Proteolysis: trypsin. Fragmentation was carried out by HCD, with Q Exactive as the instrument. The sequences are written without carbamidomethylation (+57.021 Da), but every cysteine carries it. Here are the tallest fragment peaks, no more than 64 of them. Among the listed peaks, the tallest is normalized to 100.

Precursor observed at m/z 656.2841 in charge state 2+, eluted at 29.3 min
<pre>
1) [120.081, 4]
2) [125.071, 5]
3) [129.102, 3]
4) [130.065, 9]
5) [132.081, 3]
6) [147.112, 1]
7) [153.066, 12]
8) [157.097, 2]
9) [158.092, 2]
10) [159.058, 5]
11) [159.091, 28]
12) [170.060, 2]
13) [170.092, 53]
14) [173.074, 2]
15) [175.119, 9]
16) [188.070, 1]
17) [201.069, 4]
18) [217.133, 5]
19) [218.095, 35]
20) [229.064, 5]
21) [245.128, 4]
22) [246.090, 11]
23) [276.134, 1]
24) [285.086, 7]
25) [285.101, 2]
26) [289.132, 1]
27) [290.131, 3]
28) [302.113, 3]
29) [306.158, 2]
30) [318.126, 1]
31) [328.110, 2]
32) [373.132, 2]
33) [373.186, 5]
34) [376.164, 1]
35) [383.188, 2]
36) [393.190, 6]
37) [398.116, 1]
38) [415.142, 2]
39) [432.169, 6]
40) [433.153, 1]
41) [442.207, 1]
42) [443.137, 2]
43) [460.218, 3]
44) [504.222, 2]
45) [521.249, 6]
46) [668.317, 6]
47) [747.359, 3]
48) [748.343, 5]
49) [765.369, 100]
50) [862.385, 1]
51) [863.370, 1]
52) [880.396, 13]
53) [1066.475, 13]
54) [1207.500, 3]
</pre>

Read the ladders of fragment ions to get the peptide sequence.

The precursor at m/z 656.2841 with charge 2+ has a neutral mass of 1310.554 Da.

y series, read from the C-terminus, starting from water plus a proton (19.018):
y1 175.119: +156.101 = R
y2 306.158: +131.039 = M
y3 393.190: +87.032 = S
y4 521.249: +128.059 = Q
y5 668.317: +147.068 = F
y6 765.369: +97.052 = P
y7 880.396: +115.027 = D
y8 1066.475: +186.079 = W
Mass difference, last y ion to MH+: 245.09 = possibly M + N

Stepping through the b ions from the N-terminus, beginning from a proton (1.007):
b2 246.090: +245.083 = possibly M + N
b3 432.169: +186.079 = W

Together the steps give (245.083 Da)WDPFQSMR, with each open stretch written as its mass.

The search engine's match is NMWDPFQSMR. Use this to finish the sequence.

245.083 = NM (calculated 245.083)
Total: 1310.554 Da calculated, 1310.554 Da from the precursor.

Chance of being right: 0.99
Ion assignments: y1 at 175.12 | y2 at 306.16 | y3 at 393.19 | y4 at 521.25 | y5 at 668.32 | y6 at 765.37 | y6^2 at 383.19 | y7 at 880.40 | y8 at 1066.48 | b2 at 246.09 | b3 at 432.17 | y1-17 at 158.09 | y2-17 at 289.13 | y3-17 at 376.16 | y4-17 at 504.22 | y6-18 at 747.36 | y6-17 at 748.34 | y7-18 at 862.39 | y7-17 at 863.37 | b2-17 at 229.06 | b3-17 at 415.14 | a2 at 218.10 | PF-28 internal at 217.13 | PF internal at 245.13 | FQ internal at 276.13 | MW-28 internal at 290.13 | WD internal at 302.11 | MW internal at 318.13 | PFQ internal at 373.19 | MWD internal at 433.15 | PFQS internal at 460.22 | imm. F at 120.08 | imm. W at 159.09